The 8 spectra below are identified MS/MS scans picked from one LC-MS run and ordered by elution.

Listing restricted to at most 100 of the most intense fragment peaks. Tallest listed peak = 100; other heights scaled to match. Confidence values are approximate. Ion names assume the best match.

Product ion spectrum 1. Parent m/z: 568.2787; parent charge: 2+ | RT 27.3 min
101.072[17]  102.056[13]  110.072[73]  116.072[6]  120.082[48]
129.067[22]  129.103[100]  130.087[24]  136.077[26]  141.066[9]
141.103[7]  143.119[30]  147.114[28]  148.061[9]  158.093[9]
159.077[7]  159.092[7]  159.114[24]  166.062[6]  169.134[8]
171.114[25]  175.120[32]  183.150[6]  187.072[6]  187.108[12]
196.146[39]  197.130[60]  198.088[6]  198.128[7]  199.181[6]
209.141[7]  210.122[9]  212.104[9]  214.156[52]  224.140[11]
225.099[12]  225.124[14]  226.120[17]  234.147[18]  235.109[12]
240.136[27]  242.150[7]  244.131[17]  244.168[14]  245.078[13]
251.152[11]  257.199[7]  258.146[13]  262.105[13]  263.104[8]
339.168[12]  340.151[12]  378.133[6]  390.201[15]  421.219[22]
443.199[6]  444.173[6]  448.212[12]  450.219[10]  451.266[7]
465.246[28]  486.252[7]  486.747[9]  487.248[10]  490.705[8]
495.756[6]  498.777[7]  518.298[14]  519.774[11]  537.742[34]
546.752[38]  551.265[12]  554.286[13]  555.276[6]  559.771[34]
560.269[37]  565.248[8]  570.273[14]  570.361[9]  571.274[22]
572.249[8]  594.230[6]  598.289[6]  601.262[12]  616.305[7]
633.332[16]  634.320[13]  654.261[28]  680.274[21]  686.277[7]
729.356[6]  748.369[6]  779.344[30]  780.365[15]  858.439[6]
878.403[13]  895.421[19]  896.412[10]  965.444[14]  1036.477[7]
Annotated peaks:
mz,ion
147.114,y1 +K
234.147,y2 +S
450.219,y4 +TD
565.248,y5 +D
680.274,y6 +D
779.344,y7 +V
878.403,y8 +V
965.444,y9 +S
1036.477,y10 +A
171.114,b2 +VA
258.146,b3 +S
129.103,y1-H2O
130.087,y1-NH3
240.136,b3-H2O
143.119,a2
559.771,parent-NH3++
560.269,parent-NH3++ M+1
What it could be: {"VASVVDDTDSK": "firm"}

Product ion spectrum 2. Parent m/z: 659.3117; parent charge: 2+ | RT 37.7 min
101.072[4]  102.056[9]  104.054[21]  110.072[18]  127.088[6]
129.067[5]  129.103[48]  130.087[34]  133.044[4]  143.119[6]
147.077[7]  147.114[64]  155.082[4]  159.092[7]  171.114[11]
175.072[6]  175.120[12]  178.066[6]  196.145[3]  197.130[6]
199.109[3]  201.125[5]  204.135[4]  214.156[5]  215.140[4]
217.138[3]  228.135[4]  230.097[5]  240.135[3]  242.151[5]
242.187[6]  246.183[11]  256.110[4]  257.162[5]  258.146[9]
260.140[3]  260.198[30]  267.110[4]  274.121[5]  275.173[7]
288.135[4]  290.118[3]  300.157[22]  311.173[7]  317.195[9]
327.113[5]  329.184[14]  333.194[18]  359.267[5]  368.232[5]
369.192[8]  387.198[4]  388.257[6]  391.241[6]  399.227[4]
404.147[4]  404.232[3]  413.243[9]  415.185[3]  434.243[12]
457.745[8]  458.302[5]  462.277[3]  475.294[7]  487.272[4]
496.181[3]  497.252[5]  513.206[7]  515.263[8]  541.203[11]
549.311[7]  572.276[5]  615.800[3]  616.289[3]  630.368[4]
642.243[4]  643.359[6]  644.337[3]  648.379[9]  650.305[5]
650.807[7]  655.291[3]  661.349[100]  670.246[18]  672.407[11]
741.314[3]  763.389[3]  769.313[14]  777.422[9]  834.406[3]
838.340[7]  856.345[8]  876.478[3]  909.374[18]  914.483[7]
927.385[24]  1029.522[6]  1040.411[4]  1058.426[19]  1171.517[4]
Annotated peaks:
mz,ion
147.114,y1 +K
260.198,y2 +L
391.241,y3 +M
462.277,y4 +A
549.311,y5 +S
648.379,y6 +V
777.422,y7 +E
914.483,y8 +H
457.745,y8++
515.263,y9++ +D
572.276,y10++ +N
615.800,y11++ +S
175.072,b2 +SS
404.147,b4 +ND
541.203,b5 +H
670.246,b6 +E
769.313,b7 +V
856.345,b8 +S
927.385,b9 +A
1058.426,b10 +M
1171.517,b11 +L
129.103,y1-H2O
130.087,y1-NH3
242.187,y2-H2O
630.368,y6-H2O
327.113,b6-NH3++
838.340,b8-H2O
909.374,b9-H2O
1040.411,b10-H2O
147.077,a2
513.206,a5
650.305,parent-H2O++
240.135,internal-VSA-H2O
258.146,internal-VSA
267.110,internal-HE
290.118,internal-SAM
496.181,internal-NDHE
102.056,imm(E)
104.054,imm(M)
110.072,imm(H)
650.807,parent-H2O++ M+1
What it could be: {"SSNDHEVSAMLK": "firm"}

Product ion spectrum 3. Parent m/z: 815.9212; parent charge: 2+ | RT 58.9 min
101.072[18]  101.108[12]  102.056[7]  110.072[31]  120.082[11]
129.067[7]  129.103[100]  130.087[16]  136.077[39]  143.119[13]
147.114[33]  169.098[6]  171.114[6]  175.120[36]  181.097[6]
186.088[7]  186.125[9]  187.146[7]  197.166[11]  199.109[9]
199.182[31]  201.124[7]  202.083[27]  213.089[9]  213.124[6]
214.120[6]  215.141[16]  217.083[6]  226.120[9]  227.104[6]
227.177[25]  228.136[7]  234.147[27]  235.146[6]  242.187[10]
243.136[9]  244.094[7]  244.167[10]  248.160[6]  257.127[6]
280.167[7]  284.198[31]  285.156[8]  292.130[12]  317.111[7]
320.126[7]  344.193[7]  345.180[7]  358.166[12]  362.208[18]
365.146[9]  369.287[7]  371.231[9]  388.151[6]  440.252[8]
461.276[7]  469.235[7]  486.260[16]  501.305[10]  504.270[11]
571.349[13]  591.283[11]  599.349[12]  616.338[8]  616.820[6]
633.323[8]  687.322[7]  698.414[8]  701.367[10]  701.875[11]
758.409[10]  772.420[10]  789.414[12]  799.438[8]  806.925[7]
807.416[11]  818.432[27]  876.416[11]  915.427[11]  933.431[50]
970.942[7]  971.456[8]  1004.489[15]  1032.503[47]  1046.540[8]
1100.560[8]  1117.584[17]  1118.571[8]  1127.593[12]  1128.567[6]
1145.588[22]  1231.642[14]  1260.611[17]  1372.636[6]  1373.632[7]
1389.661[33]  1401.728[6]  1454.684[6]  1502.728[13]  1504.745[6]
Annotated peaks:
mz,ion
175.120,y1 +R
633.323,y5
876.416,y7 +NE
933.431,y8 +G
1032.503,y9 +V
1145.588,y10 +I
1260.611,y11 +D
1389.661,y12 +E
1502.728,y13 +L
242.187,b2 +KL
371.231,b3 +E
486.260,b4 +D
599.349,b5 +I
698.414,b6 +V
915.427,y8-H2O
1127.593,y10-H2O
1128.567,y10-NH3
1372.636,y12-NH3
469.235,b4-NH3
101.108,a1
571.349,a5
806.925,parent-H2O++
807.416,parent-NH3++
358.166,internal-LED
102.056,imm(E)
1373.632,y12-NH3 M+1
What it could be: {"KLEDIVGNEETVER": "firm"}
Looks chimeric with: LLGINAEKDQALQSK, 2+, precursor 814.46. Ions: y1 147.114, b2 227.177, y2 234.147, b3 284.198, y3 362.208, y7 789.414, y11 1231.642

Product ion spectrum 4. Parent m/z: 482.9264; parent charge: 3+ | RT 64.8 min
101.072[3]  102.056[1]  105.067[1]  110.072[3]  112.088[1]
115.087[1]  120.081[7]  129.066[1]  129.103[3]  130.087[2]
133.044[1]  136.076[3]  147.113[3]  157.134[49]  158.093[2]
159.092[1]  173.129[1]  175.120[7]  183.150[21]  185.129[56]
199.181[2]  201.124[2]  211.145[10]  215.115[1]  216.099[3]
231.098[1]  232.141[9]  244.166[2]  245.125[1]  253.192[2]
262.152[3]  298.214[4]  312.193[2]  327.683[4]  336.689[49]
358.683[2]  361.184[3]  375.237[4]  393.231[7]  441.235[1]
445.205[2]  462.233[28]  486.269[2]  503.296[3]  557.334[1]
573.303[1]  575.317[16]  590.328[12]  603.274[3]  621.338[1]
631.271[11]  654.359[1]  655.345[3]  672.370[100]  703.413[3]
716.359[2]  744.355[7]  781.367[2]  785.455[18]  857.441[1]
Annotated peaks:
mz,ion
175.120,y1 +R
262.152,y2 +S
375.237,y3 +L
503.296,y4 +Q
590.328,y5 +S
703.413,y6 +L
631.271,b5
744.355,b6 +I
857.441,b7 +L
158.093,y1-NH3
245.125,y2-NH3
486.269,y4-NH3
573.303,y5-NH3
603.274,a5
716.359,a6
101.072,imm(Q)
102.056,imm(E)
112.088,imm(R-NH3)
What it could be: {"SEREEILSQLSR": "good"}

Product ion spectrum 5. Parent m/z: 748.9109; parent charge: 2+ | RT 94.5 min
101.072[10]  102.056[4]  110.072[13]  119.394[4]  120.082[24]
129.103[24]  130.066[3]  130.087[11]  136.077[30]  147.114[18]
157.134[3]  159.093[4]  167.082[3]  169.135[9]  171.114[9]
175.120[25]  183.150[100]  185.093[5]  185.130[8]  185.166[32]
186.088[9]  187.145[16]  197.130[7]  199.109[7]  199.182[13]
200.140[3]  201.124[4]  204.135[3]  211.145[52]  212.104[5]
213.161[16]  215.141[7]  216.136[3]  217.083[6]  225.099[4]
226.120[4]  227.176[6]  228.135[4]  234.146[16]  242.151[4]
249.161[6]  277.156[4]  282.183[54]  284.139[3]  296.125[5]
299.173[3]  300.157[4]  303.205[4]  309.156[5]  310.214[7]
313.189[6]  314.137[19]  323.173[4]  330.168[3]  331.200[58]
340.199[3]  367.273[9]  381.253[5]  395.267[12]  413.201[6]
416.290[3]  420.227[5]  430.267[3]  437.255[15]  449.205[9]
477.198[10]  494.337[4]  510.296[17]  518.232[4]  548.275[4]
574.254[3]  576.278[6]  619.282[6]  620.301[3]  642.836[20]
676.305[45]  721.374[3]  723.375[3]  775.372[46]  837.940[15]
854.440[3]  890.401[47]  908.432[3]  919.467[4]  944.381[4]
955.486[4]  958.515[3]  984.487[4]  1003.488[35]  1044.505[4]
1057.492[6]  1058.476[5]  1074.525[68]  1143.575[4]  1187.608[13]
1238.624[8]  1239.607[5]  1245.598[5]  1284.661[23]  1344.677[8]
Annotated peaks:
mz,ion
175.120,y1 +R
518.232,y4 +NND
619.282,y5 +T
676.305,y6 +G
775.372,y7 +V
890.401,y8 +D
1003.488,y9 +L
1074.525,y10 +A
1187.608,y11 +I
1284.661,y12 +P
642.836,y12++
213.161,b2 +VL
310.214,b3 +P
494.337,b5 +IA
1057.492,y10-NH3
185.166,a2
282.183,internal-PIA
300.157,internal-ALD
395.267,internal-LPIA
510.296,internal-PIALD
What it could be: {"VLPIALDVGTNNDR": "firm"}

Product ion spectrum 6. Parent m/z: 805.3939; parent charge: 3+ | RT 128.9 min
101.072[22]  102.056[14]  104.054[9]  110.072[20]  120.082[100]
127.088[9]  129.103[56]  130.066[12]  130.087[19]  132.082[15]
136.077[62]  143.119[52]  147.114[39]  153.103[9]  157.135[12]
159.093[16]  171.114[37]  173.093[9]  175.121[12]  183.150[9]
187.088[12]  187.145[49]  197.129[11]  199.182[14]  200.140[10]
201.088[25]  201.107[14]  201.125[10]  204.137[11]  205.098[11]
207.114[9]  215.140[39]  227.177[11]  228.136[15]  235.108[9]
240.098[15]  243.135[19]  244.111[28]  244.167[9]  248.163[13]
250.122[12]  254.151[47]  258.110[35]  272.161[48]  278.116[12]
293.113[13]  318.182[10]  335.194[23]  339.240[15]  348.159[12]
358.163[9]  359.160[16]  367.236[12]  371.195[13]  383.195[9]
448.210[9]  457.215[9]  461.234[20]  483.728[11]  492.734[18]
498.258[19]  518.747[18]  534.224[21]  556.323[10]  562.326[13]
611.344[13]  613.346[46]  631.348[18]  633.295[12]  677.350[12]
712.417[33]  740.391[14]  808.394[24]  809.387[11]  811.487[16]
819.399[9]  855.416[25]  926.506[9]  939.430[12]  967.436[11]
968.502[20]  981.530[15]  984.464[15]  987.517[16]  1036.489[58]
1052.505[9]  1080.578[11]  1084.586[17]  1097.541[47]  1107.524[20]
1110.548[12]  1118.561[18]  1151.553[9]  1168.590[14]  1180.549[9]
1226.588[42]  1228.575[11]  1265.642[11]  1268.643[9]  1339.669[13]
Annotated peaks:
mz,ion
147.114,y1 +K
562.326,y5
677.350,y6 +D
808.394,y7 +M
939.430,y8 +M
1036.489,y9 +P
518.747,y9++
1107.524,y10 +A
1052.505,b10
129.103,y1-H2O
130.087,y1-NH3
258.110,b3-H2O
371.195,b4-H2O
101.072,imm(Q)
102.056,imm(E)
104.054,imm(M)
120.082,imm(F)
What it could be: {"SSTIFSTEQAAAIAPMMDTSNLK": "good"}
Looks chimeric with: GLTLEEIDELYSTK, 2+, precursor 805.92. Ions: b2 171.114, y2 248.163, b3 272.161, y3 335.194, y4 498.258, y5 611.344, y6 740.391, y7 855.416, y8 968.502, y9 1097.541, y10 1226.588, y11 1339.669

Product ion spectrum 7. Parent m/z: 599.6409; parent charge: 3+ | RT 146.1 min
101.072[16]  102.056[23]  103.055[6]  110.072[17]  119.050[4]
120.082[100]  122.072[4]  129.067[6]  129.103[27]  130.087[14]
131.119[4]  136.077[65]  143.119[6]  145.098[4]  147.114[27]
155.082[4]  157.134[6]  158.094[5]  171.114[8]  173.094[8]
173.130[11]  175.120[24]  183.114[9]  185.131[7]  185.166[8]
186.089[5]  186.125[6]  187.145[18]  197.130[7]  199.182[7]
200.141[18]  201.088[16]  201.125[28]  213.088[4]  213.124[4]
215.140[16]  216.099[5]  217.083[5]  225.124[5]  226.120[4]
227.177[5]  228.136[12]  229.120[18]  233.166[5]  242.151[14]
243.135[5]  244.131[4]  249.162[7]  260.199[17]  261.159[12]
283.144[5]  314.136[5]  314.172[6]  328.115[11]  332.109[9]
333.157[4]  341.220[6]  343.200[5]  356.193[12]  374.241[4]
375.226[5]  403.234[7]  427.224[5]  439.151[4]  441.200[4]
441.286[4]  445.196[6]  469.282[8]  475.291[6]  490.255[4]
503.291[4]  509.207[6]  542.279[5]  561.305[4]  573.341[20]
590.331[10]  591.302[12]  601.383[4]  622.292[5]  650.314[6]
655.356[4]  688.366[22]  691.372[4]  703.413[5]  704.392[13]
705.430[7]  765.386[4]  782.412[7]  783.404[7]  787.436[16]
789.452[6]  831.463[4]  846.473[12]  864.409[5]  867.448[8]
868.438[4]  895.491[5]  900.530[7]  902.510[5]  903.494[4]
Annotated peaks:
mz,ion
147.114,y1 +K
260.199,y2 +I
375.226,y3 +D
490.255,y4 +D
591.302,y5 +T
704.392,y6 +L
867.448,y7 +Y
215.140,b2 +TL
343.200,b3 +Q
129.103,y1-H2O
130.087,y1-NH3
197.130,b2-H2O
765.386,b7-H2O
187.145,a2
328.115,internal-PDD
332.109,internal-TDD
441.200,internal-PDDL
445.196,internal-LTDD
101.072,imm(Q)
120.082,imm(F)
136.077,imm(Y)
What it could be: {"TLQPDDLFYLTDDIK": "firm"}
Looks chimeric with: LQNIPSEILVDGILDR, 3+, precursor 599.01. Ions: y1 175.120, b2 242.151, b3 356.193, y3 403.234, b4 469.282, y5 573.341, y6 688.366, b7 782.412, y7 787.436, b8 895.491

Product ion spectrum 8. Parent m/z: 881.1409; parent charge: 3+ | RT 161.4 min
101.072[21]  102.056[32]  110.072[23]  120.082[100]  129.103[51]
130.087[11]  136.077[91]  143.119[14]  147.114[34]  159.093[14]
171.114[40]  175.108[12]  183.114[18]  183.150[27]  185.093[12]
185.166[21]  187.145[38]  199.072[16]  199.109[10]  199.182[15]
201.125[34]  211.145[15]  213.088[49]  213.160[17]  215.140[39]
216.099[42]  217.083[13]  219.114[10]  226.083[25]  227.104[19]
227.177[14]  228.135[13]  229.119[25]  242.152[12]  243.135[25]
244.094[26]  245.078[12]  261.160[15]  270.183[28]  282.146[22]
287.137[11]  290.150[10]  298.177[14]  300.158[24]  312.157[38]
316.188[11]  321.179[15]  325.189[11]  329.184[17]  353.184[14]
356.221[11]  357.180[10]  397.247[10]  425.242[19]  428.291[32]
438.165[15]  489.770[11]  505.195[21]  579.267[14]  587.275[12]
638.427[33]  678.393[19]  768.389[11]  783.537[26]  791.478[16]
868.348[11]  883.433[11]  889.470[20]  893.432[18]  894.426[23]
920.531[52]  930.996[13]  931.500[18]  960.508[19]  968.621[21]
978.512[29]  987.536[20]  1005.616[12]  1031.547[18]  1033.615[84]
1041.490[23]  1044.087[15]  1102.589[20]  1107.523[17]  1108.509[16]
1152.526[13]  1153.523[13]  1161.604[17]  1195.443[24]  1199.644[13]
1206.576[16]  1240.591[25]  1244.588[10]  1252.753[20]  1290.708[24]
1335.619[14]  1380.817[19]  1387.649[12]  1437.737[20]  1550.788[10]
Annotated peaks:
mz,ion
147.114,y1 +K
321.179,y3 +SS
579.267,y5 +EE
1161.604,y10
930.996,y16++
987.536,y17++ +I
1044.087,y18++ +L
1199.644,y21++ +PDV
244.094,b2 +EN
129.103,y1-H2O
130.087,y1-NH3
226.083,b2-H2O
438.165,b4-H2O
893.432,b8-NH3
102.056,a1
216.099,a2
101.072,imm(Q)
931.500,y16++ M+1
What it could be: {"ENPDVLIEISEIKDQLLLEESSK": "good"}

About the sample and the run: Material from Candida albicans was analysed. Recorded for this sample: material: isolated mitochondria; extract: FASP trypsin digest. The protease used was trypsin. The spectra come from LTQ Orbitrap Elite, and fragmentation was by HCD.